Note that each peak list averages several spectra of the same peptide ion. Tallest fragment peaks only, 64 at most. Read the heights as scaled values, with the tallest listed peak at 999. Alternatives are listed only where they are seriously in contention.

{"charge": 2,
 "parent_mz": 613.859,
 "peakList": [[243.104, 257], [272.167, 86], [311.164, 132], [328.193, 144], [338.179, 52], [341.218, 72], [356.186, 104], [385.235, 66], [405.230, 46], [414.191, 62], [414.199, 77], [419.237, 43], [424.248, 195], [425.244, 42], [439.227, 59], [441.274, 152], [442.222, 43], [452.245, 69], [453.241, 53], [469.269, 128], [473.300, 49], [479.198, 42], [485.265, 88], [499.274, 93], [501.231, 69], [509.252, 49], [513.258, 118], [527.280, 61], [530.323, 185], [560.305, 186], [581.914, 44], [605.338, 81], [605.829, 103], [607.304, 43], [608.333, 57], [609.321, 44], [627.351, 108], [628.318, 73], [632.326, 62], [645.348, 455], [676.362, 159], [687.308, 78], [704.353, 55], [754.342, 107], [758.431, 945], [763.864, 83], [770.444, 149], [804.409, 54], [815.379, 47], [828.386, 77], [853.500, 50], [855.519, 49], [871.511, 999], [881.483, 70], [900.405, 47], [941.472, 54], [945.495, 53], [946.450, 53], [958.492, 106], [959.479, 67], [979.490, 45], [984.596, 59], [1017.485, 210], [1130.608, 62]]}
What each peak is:
- 473.300: y5
- 530.323: y6 +G
- 645.348: y7 +D
- 758.431: y8 +I
- 871.511: y9 +L
- 984.596: y10 +I
- 243.104: b3 +AGN
- 356.186: b4 +I
- 469.269: b5 +L
- 385.235: y4-NH3
- 628.318: y7-NH3
- 853.500: y9-H2O
- 338.179: b4-H2O
- 452.245: b5-NH3
- 328.193: a4
- 441.274: a5
- 605.338: precursor-NH3^2+
- 341.218: NIL internal
- 605.829: precursor-NH3^2+ isotope
First choice: AGNILIDGAGVVK [0.99]
Modified residues: none
Order not shown by the fragments: A1-N3, A9-K13

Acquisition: The specimen is from Zea mays. Peptides were fragmented with CID.